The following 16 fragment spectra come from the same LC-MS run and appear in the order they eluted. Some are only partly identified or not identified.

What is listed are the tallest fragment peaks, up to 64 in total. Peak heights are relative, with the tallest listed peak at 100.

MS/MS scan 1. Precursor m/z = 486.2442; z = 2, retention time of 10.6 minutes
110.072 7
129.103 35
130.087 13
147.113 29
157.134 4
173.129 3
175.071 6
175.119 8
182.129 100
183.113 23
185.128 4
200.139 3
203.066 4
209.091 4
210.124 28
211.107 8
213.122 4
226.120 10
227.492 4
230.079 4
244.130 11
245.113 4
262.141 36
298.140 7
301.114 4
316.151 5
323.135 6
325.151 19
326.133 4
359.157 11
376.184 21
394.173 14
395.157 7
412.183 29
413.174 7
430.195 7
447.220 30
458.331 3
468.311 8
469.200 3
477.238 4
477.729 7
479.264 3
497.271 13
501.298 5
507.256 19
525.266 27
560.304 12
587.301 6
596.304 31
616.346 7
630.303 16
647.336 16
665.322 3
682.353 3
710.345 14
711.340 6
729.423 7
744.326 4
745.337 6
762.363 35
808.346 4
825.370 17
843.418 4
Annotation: -
Match: no confident match

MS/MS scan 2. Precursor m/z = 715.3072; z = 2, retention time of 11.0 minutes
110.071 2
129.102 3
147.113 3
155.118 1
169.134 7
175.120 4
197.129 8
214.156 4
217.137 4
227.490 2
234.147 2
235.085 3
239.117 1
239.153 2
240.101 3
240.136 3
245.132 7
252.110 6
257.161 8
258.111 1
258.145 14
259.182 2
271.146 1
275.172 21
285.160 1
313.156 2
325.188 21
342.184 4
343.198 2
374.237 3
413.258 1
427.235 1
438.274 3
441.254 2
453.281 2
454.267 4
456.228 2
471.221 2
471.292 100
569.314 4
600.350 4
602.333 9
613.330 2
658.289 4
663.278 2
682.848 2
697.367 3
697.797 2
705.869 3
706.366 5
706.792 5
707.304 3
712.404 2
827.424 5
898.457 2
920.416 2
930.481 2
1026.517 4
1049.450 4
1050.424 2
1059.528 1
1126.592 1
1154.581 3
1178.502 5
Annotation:
| m/z | ion |
|---|---|
| 252.11 | b(2) |
| 706.79 | precursor-NH3^2 |
| 1178.50 | y(9) |
| 658.29 | y(10)^2 |
| 1049.45 | y(8) |
| 147.11 | y(1) |
| 235.09 | b(2)-NH3 |
| 129.10 | y(1)-H2O |
| 110.07 | immonium H |
| 920.42 | y(7) |
| 234.15 | y(2) |
Match: NHEEEMKEFSK plus a sodium ion in place of a proton (+21.982 Da), site not determined (40%); or other (60%)

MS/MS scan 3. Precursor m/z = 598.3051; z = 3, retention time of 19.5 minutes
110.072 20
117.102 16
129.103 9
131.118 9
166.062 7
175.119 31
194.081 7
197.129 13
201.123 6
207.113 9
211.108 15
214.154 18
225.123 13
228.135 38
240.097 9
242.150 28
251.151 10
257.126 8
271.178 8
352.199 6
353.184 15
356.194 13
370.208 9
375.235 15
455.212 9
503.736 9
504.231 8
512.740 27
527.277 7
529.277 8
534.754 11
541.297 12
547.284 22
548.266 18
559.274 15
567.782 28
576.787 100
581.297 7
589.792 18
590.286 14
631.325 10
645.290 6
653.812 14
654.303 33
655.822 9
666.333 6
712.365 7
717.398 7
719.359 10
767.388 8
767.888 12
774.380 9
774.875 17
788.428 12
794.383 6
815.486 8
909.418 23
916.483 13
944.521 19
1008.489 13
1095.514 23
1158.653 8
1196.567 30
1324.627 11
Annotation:
| m/z | ion |
|---|---|
| 228.14 | b(2) |
| 654.30 | y(12)-NH3^2 |
| 175.12 | y(1) |
| 1196.57 | y(11) |
| 242.15 | internal QL |
| 1095.51 | y(10) |
| 909.42 | y(8) |
| 110.07 | immonium H |
| 548.27 | y(10)^2 |
| 214.15 | internal QL-CO |
| 774.88 | y(14)-NH3^2 |
| 211.11 | b(2)-NH3 |
| 375.24 | y(3) |
| 653.81 | y(12)-H2O^2 |
| 1008.49 | y(9) |
| 356.19 | b(3) |
| 1324.63 | y(12) |
| 719.36 | y(13)^2 |
| 370.21 | internal QQL |
| 774.38 | y(14)-H2O^2 |
| 455.21 | y(8)^2 |
| 257.13 | internal QQ |
| 271.18 | y(2)-NH3 |
| 529.28 | y(5) |
| 201.12 | internal SL |
| 666.33 | y(6) |
Match: VQQLQTSVDQHGD[Dehydrated]SLR (70%); or VQQLQTSVD[Dehydrated]QHGDSLR (10%); or other (20%)
Same sequence; the site is what is uncertain.

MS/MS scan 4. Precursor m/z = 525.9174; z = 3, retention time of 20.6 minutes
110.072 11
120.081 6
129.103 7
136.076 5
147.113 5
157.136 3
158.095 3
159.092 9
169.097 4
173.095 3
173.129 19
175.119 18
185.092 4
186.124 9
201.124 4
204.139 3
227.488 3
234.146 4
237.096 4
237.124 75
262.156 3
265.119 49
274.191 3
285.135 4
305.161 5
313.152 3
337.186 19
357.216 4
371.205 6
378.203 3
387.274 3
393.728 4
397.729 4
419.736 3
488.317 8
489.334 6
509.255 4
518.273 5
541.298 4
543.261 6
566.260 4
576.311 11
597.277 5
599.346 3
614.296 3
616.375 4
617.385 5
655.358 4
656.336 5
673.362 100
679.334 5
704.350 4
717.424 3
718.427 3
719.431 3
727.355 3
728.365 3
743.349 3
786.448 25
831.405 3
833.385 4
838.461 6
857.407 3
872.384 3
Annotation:
| m/z | ion |
|---|---|
| 110.07 | immonium H |
| 159.09 | immonium W |
| 129.10 | y(1)-H2O |
| 371.21 | y(3) |
| 543.26 | b(4) |
| 120.08 | immonium F |
| 518.27 | y(4) |
| 147.11 | y(1) |
| 597.28 | b(5)-NH3 |
| 704.35 | y(5) |
| 234.15 | y(2) |
| 833.39 | y(6) |
| 743.35 | b(6) |
| 614.30 | b(5) |
| 872.38 | b(7) |
Match: N[Deamidated]RRDAEEWFHSK (30%); or NR[Deamidated]RDAEEWFHSK (10%); or other (60%)
Same sequence; the site is what is uncertain.

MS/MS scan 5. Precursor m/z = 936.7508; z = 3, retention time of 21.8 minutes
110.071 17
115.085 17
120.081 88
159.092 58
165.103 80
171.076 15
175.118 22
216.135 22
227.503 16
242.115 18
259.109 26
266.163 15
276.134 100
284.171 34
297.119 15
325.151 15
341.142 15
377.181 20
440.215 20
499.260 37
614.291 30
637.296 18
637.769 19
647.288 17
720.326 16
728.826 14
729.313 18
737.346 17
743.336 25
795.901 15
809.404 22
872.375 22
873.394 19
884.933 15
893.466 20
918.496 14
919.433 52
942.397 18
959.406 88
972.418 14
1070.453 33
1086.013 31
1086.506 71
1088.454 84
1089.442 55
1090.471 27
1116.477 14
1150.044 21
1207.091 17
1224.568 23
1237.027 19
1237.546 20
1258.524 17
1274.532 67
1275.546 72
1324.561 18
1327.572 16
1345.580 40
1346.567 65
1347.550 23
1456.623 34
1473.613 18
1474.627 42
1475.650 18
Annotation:
| m/z | ion |
|---|---|
| 276.13 | b(2) |
| 120.08 | immonium F |
| 959.41 | y(8) |
| 1088.45 | y(9) |
| 1275.55 | y(10) M+1 |
| 1274.53 | y(10) |
| 159.09 | immonium W |
| 1474.63 | y(12) M+1 |
| 1345.58 | y(11) |
| 499.26 | y(4) |
| 1456.62 | y(12)-NH3 |
| 284.17 | y(2) |
| 1070.45 | y(9)-H2O |
| 614.29 | y(5) |
| 1090.47 | b(9) |
| 259.11 | b(2)-NH3 |
| 743.34 | y(6) |
| 872.38 | y(7) |
| 377.18 | b(3) |
| 637.77 | y(10)^2 |
| 942.40 | y(8)-NH3 |
| 1473.61 | y(12) |
| 110.07 | immonium H |
| 1327.57 | y(11)-H2O |
| 266.16 | y(2)-H2O |
Match: FQTREGQQN[Deamidated]SRQAWESEEDSQHK selected as M+2 (25%); or FQTREGQQNSRQAWESEEDSQHK selected as M+3 (20%); or FQTREGQQNSRQ[Deamidated]AWESEEDSQHK selected as M+2 (15%); or FQTREGQQ[Deamidated]NSRQAWESEEDSQHK selected as M+2 (15%); or other (25%)
The 1 Da shift has two readings: isotope or deamidation.

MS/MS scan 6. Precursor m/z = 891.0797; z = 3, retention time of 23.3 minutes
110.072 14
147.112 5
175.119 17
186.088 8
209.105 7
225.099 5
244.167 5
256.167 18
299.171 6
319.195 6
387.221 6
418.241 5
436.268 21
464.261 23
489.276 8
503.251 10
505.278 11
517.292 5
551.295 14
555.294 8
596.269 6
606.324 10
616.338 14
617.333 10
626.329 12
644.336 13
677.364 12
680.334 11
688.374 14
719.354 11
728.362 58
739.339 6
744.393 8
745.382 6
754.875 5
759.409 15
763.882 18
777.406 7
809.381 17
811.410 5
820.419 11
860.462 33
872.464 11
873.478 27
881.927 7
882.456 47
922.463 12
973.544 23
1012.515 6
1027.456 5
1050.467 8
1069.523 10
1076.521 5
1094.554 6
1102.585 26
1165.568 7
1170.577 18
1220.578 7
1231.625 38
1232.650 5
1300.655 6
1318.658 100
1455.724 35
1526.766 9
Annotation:
| m/z | ion |
|---|---|
| 175.12 | y(1) |
| 110.07 | immonium H |
| 186.09 | b(2) |
| 1220.58 | y(11) |
| 299.17 | b(3) |
| 739.34 | y(6) |
Match: QGLSSQYGQTDRQGLSSHYGQTDR selected as M+2 (40%); or QGLSSQYGQTDRQ[Deamidated]GLSSHYGQTDR selected as M+1 (15%); or QGLSSQYGQ[Deamidated]TDRQGLSSHYGQTDR selected as M+1 (15%); or QGLSSQ[Deamidated]YGQTDRQGLSSHYGQTDR selected as M+1 (10%); or other (20%)
The 1 Da shift has two readings: isotope or deamidation.

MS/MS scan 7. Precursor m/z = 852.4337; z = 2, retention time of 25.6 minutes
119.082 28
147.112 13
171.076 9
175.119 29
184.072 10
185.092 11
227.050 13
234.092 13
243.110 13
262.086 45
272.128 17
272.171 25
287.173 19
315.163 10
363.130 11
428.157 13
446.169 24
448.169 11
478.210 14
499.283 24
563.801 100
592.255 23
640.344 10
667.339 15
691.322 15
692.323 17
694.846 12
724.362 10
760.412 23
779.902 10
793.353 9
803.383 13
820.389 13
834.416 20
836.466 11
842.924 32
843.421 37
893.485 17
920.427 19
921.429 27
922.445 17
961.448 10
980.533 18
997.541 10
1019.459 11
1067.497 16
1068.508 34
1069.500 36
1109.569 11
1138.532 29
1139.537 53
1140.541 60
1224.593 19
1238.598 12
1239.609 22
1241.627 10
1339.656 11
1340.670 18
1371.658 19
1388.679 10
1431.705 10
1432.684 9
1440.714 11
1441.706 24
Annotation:
| m/z | ion |
|---|---|
| 563.80 | y(10)^2 |
| 843.42 | precursor-NH3^2 |
| 842.92 | precursor-H2O^2 |
| 175.12 | y(1) |
| 272.17 | y(2) |
| 499.28 | y(9)^2 |
| 287.17 | a(4) |
| 1371.66 | y(12)-NH3 |
| 1224.59 | y(11)-NH3 |
| 980.53 | y(9)-NH3 |
| 893.49 | y(8)-NH3 |
| 694.85 | y(12)^2 |
| 1109.57 | y(10)-NH3 |
| 836.47 | y(7)-NH3 |
| 184.07 | b(3)-H2O |
| 1241.63 | y(11) |
| 1388.68 | y(12) |
| 315.16 | b(4) |
| 997.54 | y(9) |
| 779.90 | y(14)^2 |
| 1431.71 | b(14) |
| 640.34 | y(5)-NH3 |
Match: GSGIFDESGPVQTRPR selected as M+1 (90%)
PTMs: none
Bond coverage: 7 of 15
From protein: Jupiter microtubule associated homolog 2 (JPT2, A0AAA9SSJ4)
Location: 92-107

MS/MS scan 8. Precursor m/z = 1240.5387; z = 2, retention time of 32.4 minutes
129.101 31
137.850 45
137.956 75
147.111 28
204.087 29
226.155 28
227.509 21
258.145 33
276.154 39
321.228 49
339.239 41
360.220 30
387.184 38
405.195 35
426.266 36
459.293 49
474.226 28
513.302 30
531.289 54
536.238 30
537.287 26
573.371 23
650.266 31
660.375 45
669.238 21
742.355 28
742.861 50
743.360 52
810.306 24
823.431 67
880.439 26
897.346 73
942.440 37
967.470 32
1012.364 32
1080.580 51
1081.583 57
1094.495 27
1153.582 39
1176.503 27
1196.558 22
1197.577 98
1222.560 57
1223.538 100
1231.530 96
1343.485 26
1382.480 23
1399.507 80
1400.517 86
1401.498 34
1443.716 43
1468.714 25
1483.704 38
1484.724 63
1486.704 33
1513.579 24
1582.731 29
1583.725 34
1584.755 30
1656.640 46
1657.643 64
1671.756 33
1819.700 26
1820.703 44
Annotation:
| m/z | ion |
|---|---|
| 1231.53 | precursor-H2O^2 |
| 1400.52 | y(12) |
| 897.35 | y(7) |
| 823.43 | b(7) |
| 1657.64 | y(15) |
| 1081.58 | b(10) M+1 |
| 1080.58 | b(10) |
| 321.23 | b(3)-H2O |
| 660.38 | b(6) |
| 1820.70 | y(16) |
| 339.24 | b(3) |
| 276.15 | y(2) |
| 387.18 | y(3)-H2O |
| 426.27 | b(4) |
| 405.20 | y(3) |
| 1583.73 | b(15) |
| 258.15 | y(2)-H2O |
| 967.47 | b(9) |
| 1012.36 | y(8) |
| 129.10 | y(1)-H2O |
| 513.30 | b(5) |
| 536.24 | y(4) |
| 147.11 | y(1) |
| 226.16 | b(2) |
| 1176.50 | y(21)^2 |
| 1343.49 | y(11) |
| 1468.71 | b(14) |
| 1513.58 | y(13) |
| 810.31 | y(6) |
| 1382.48 | y(12)-H2O |
Match: KPLSSFYGSIGSN[Deamidated]EDSC[Carbamidomethyl]NMEEK (85%); or other (15%)
PTMs: deamidation on N13 and carbamidomethylation on C17
Bond coverage: 17 of 21
From protein: Zinc finger protein 185 with LIM domain (ZNF185, A0A3Q1MPD6)
Location: 589-610

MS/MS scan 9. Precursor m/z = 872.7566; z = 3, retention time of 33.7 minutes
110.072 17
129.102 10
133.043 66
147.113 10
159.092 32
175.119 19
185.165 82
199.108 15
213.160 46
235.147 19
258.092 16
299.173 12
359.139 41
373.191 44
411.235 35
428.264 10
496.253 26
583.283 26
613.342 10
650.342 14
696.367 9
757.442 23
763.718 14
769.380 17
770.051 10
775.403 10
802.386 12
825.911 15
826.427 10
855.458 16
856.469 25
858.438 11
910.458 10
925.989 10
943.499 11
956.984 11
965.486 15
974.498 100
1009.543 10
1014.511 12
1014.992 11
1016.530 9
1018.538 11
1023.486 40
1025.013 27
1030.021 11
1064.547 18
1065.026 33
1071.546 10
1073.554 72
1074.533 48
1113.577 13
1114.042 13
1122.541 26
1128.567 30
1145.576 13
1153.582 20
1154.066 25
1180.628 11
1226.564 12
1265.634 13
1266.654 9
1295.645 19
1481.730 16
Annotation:
| m/z | ion |
|---|---|
| 974.50 | y(9)-H3PO4 |
| 185.17 | a(2) |
| 1073.55 | y(21)-H3PO4^2 |
| 133.04 | immonium C(cam) |
| 213.16 | b(2) |
| 373.19 | b(3) |
| 359.14 | internal C[Carbamidomethyl]PT |
| 1023.49 | y(19)^2 |
| 1128.57 | y(11)-H3PO4 |
| 1025.01 | y(20)-H3PO4^2 |
| 1122.54 | y(21)^2 |
| 110.07 | immonium H |
| 258.09 | internal C[Carbamidomethyl]P |
| 199.11 | internal PT |
| 825.91 | y(16)-H3PO4^2 |
| 1265.63 | y(12)-H3PO4 |
| 129.10 | y(1)-H2O |
| 1071.55 | y(10)-H3PO4 |
| 147.11 | y(1) |
Match: VIC[Carbamidomethyl]PTPSITGNLHGPTELRGS[Phospho]DSK (50%); or VIC[Carbamidomethyl]PTPSITGNLHGPTELRGSDS[Phospho]K (30%); or other (20%)
Same sequence; the site is what is uncertain.

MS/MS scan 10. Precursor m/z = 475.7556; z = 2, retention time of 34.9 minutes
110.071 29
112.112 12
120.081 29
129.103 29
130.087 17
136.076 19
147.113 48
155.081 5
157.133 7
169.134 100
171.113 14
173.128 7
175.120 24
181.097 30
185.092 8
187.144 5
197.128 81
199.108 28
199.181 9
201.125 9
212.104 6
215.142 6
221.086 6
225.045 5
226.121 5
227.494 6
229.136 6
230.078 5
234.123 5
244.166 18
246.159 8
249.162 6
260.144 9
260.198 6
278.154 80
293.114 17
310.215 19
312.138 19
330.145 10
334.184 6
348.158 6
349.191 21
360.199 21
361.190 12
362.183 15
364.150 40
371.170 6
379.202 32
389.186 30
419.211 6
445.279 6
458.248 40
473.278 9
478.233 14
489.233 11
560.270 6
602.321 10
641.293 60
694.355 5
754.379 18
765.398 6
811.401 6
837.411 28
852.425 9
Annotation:
| m/z | ion |
|---|---|
| 169.13 | a(2) |
| 197.13 | b(2) |
| 278.15 | y(2) |
| 641.29 | y(5) |
| 147.11 | y(1) |
| 364.15 | internal YEA |
| 129.10 | y(1)-H2O |
| 349.19 | y(3) |
| 310.22 | b(3) |
| 136.08 | immonium Y |
| 754.38 | y(6) |
| 130.09 | y(1)-NH3 |
| 293.11 | internal YE |
| 478.23 | y(4) |
| 171.11 | internal GI |
| 112.11 | a(1) |
| 602.32 | b(5) |
| 473.28 | b(4) |
| 260.14 | y(2)-H2O |
| 445.28 | a(4) |
| 811.40 | y(7) |
Match: [Delta:H(2)C(2)]-LGIYEAMK (85%); or other (15%)
PTMs: an acetaldehyde adduct on the N-terminus
Bond coverage: 7 of 7
From protein: Desmoplakin (DSP, E1BKT9)
Location: 2282-2289

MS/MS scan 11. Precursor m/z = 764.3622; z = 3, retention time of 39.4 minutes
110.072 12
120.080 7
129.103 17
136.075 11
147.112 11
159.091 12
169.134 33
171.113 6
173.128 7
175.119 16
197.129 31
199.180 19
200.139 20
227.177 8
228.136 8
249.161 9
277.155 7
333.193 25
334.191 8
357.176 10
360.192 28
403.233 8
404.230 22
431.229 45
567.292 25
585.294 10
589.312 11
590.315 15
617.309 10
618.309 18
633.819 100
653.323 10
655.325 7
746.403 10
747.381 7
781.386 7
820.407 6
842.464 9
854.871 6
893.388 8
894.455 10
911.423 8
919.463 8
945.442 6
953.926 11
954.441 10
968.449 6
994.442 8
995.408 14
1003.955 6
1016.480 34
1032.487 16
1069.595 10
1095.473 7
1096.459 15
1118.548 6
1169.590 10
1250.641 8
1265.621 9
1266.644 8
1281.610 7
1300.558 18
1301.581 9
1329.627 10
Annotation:
| m/z | ion |
|---|---|
| 200.14 | a(2) |
| 1032.49 | y(17)^2 |
| 175.12 | y(1) |
| 357.18 | b(3) |
| 911.42 | y(15)^2 |
| 228.14 | b(2) |
| 854.87 | y(14)^2 |
Match: NIELIC[Carbamidomethyl]QENEGENNPVLQR and a sodium ion in place of a proton (+21.982 Da), position not fixed by the fragments (35%); or other (65%)

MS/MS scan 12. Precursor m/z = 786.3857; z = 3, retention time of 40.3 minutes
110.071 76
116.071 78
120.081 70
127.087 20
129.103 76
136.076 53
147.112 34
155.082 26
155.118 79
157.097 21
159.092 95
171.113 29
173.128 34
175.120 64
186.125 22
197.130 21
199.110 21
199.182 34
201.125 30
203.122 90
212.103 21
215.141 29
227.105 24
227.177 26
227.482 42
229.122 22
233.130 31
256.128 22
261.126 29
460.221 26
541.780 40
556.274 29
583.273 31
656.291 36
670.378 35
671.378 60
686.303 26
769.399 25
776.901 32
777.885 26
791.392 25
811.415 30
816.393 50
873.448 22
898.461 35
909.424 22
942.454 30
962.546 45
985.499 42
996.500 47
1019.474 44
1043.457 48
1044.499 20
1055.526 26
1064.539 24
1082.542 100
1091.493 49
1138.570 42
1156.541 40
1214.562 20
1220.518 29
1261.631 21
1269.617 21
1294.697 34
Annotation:
| m/z | ion |
|---|---|
| 1082.54 | y(10) |
| 110.07 | immonium H |
| 129.10 | y(1)-H2O |
| 120.08 | immonium F |
| 136.08 | immonium Y |
| 816.39 | b(9) |
| 985.50 | y(9) |
| 541.78 | y(10)^2 |
| 898.46 | y(8) |
| 147.11 | y(1) |
| 811.42 | y(7) |
| 556.27 | b(7) |
| 460.22 | internal PTFN |
| 155.08 | b(2) |
| 1064.54 | y(10)-H2O |
| 212.10 | b(3) |
| 127.09 | a(2) |
Match: GPGSAVSPYPTFNPSSDVEALHK (90%)
PTMs: none
Bond coverage: 9 of 22
Termini: one end was not made by the enzyme

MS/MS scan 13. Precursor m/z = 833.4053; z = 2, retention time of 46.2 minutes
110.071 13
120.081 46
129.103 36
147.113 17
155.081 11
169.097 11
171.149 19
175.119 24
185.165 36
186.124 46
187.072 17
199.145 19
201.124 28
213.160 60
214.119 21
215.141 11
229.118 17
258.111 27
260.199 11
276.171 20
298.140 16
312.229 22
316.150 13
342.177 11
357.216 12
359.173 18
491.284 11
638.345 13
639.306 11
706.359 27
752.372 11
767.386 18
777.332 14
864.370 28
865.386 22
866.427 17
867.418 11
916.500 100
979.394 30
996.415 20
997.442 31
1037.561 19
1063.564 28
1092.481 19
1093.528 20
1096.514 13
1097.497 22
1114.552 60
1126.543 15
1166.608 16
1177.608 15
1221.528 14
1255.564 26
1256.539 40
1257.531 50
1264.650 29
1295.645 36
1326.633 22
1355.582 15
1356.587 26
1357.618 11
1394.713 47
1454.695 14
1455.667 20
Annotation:
| m/z | ion |
|---|---|
| 213.16 | b(2) |
| 185.17 | a(2) |
| 979.39 | y(8)-NH3 |
| 175.12 | y(1) |
| 865.39 | y(7) |
| 312.23 | b(3) |
| 276.17 | y(2) |
Match: LVVVC[Carbamidomethyl]VMNN[Deamidated]VTC[Carbamidomethyl]TR (40%); or LVVVC[Carbamidomethyl]VMN[Deamidated]NVTC[Carbamidomethyl]TR (10%); or other (50%)
Same sequence; the site is what is uncertain.

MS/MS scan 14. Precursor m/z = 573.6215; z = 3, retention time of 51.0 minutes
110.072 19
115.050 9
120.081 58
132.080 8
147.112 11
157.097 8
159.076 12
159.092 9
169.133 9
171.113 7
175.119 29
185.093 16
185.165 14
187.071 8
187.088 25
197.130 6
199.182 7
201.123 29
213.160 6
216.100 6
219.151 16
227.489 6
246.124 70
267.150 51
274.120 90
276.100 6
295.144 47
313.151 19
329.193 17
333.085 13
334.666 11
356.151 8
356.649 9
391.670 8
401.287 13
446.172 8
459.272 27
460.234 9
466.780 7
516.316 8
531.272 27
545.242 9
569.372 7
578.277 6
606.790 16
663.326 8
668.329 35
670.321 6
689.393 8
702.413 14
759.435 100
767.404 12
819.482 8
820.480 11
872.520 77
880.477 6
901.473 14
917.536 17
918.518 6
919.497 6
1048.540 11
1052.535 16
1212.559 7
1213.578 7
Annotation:
| m/z | ion |
|---|---|
| 120.08 | immonium F |
| 267.15 | a(2) |
| 295.14 | b(2) |
| 668.33 | y(6) |
| 175.12 | y(1) |
| 531.27 | y(5) |
| 110.07 | immonium H |
| 329.19 | y(3) |
| 1052.54 | y(10) |
| 606.79 | y(11)^2 |
| 333.09 | internal C[Carbamidomethyl]GD |
| 767.40 | y(7) |
| 334.67 | y(6)^2 |
| 460.23 | y(4) |
| 663.33 | y(12)^2 |
| 446.17 | internal LC[Carbamidomethyl]GD |
| 1212.56 | y(11) |
| 880.48 | y(8) |
Match: FFVLC[Carbamidomethyl]GDLVHAMPGR (99%)
PTMs: carbamidomethylation on C5
Bond coverage: 11 of 14
From protein: Serine/threonine-protein phosphatase CPPED1 (CPPED1, Q58DC0)
Location: 84-98

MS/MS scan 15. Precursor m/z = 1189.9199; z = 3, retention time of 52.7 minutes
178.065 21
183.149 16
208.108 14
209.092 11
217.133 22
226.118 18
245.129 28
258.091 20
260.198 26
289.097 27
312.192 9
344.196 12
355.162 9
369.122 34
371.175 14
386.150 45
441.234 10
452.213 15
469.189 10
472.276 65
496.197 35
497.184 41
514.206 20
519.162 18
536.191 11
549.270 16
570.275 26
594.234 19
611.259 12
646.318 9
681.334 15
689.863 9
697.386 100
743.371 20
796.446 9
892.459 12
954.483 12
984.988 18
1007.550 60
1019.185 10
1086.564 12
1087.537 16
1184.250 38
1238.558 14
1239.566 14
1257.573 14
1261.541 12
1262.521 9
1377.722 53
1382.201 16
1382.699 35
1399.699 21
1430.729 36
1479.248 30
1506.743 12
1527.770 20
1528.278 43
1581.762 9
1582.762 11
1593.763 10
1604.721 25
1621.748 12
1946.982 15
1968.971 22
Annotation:
| m/z | ion |
|---|---|
| 697.39 | y(6) |
| 472.28 | y(4) |
| 1007.55 | y(9) |
| 1377.72 | y(12) |
| 386.15 | b(3) |
| 1528.28 | y(27)^2 M+1 |
| 497.18 | b(4)-NH3 |
| 1184.25 | precursor-NH3^3 |
| 1430.73 | y(25)^2 |
| 1382.70 | y(24)^2 M+1 |
| 496.20 | b(4)-H2O |
| 369.12 | b(3)-NH3 |
| 1479.25 | y(26)^2 |
| 245.13 | internal PF |
| 289.10 | internal C[Carbamidomethyl]Q |
| 260.20 | y(2) |
| 1968.97 | y(17) |
| 217.13 | internal PF-CO |
| 1527.77 | y(27)^2 |
| 258.09 | internal PC[Carbamidomethyl] |
| 514.21 | b(4) |
| 594.23 | b(5)-NH3 |
| 226.12 | b(2) |
| 984.99 | y(17)^2 |
| 1382.20 | y(24)^2 |
| 549.27 | internal PPPQE |
| 452.21 | internal PPQE |
| 681.33 | internal PC[Carbamidomethyl]LPNV |
| 1239.57 | b(11)-H2O M+1 |
| 371.18 | internal PC[Carbamidomethyl]L |
| 208.11 | b(2)-H2O |
| 1238.56 | b(11)-H2O |
| 344.20 | internal PFV |
| 1506.74 | y(13) |
| 611.26 | b(5) |
| 1582.76 | b(14)-H2O M+1 |
| 209.09 | b(2)-NH3 |
| 1581.76 | b(14)-H2O |
| 646.32 | internal PPPPQE |
| 312.19 | internal PIT |
| 796.45 | y(7) |
| 355.16 | internal PQE |
Match: QPC[Carbamidomethyl]QPPPPPQEPFVPITEEPC[Carbamidomethyl]LPNVPQPDIK, carrying a sodium ion in place of a proton (+21.982 Da) at an undetermined site (40%); or other (60%)

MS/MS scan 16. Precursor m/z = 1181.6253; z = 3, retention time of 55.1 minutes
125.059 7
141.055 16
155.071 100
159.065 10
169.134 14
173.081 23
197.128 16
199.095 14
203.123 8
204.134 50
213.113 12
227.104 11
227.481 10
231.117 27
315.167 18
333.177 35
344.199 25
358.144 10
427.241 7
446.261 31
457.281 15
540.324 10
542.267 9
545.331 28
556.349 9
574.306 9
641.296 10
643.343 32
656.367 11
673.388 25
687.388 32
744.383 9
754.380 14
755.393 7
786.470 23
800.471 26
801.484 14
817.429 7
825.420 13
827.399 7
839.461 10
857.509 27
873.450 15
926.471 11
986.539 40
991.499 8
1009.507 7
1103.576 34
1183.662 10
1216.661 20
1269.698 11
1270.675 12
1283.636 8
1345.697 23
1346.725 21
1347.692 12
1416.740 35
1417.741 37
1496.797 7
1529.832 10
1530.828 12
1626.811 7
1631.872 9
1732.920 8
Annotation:
| m/z | ion |
|---|---|
| 204.13 | y(2) |
| 986.54 | b(9) |
| 1417.74 | y(13) M+1 |
| 1416.74 | y(13) |
| 333.18 | y(3) |
| 1103.58 | y(10) |
| 643.34 | internal PVFLGE |
| 687.39 | b(6) |
| 446.26 | y(4) |
| 545.33 | y(5) |
| 231.12 | b(2) |
| 857.51 | b(8) |
| 800.47 | b(7) |
| 344.20 | b(3) |
| 673.39 | y(6) |
| 1345.70 | y(12) |
| 786.47 | y(7) |
| 1216.66 | y(11) |
| 315.17 | y(3)-H2O |
| 197.13 | internal PV |
| 457.28 | internal LPVF |
| 169.13 | internal PV-CO |
| 1530.83 | y(14) M+1 |
| 227.10 | internal EP |
| 1269.70 | b(12) |
| 656.37 | y(6)-NH3 |
| 540.32 | b(5) |
| 358.14 | internal PEM |
| 641.30 | internal PVSPEM |
| 1529.83 | y(14) |
| 542.27 | internal PEMLA |
| 203.12 | a(2) |
| 1626.81 | b(15) |
Match: VMLPVFLGEPVSPEMLATTLAELDMALQVLEGK selected as M+1 (99%)
PTMs: none
Bond coverage: 20 of 32
From protein: Glutathione S-transferase theta-1 (GSTT1, Q2NL00)
Location: 118-150

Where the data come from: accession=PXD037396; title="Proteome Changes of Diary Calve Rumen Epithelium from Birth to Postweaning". Sample: Bos taurus. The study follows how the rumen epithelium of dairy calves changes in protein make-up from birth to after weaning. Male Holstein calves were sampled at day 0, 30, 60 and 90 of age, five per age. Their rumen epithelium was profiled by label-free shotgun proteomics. The sample: strain: Holstein; material: rumen epithelium. Protease for the digest: trypsin. Data were collected with HCD fragmentation on Q Exactive HF.